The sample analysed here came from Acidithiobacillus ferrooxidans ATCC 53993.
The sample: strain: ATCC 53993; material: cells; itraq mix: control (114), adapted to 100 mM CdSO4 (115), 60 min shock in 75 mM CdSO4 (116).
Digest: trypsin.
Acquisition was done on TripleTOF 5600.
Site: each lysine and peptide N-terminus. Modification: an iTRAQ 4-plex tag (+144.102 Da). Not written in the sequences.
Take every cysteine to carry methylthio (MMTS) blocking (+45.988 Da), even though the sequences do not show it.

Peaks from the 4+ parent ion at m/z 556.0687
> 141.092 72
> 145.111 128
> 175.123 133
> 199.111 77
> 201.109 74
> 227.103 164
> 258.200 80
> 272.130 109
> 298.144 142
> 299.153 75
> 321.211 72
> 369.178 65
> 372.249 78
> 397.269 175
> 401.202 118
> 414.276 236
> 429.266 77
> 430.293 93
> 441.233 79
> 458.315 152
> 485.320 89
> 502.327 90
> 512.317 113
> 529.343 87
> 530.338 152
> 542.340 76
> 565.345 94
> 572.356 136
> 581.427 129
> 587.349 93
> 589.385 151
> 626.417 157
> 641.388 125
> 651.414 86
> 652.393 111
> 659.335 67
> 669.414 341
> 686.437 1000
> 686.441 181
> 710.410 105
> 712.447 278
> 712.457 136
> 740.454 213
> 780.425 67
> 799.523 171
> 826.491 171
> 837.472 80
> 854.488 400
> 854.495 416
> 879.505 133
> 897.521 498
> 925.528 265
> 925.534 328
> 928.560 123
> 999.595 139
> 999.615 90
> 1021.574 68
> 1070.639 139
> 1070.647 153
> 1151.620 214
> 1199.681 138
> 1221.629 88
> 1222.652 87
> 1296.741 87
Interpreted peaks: {"589.385": "y4", "686.441": "y5 +P", "799.523": "y6 +I", "928.560": "y7 +E", "999.615": "y8 +A", "1070.647": "y9 +A", "1199.681": "y10 +E", "1296.741": "y11 +P", "669.414": "b5", "740.454": "b6 +A", "854.495": "b7 +N", "925.534": "b8 +A", "1151.620": "b10 +PE", "1222.652": "b11 +A", "430.293": "y2-NH3", "572.356": "y4-NH3", "397.269": "b2-NH3", "651.414": "b5-H2O", "652.393": "b5-NH3", "837.472": "b7-NH3", "712.457": "a6", "369.178": "int(APEA)"}
Rank 1: IRPASANAPEAAEIPAAKR
Assignment confidence: very high
Modifications: only the fixed ones; Theoretical neutral mass: 2220.2582 Da; Error: -5.6 ppm; Share of listed intensity explained: 36%; Bonds covered: 11 of 18; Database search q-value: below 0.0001; Protein: Response regulator (DN052_09230, A0A2W1K1N5); Position in protein: 358-376; Stretches of unproven order: I1-S5, A16-R19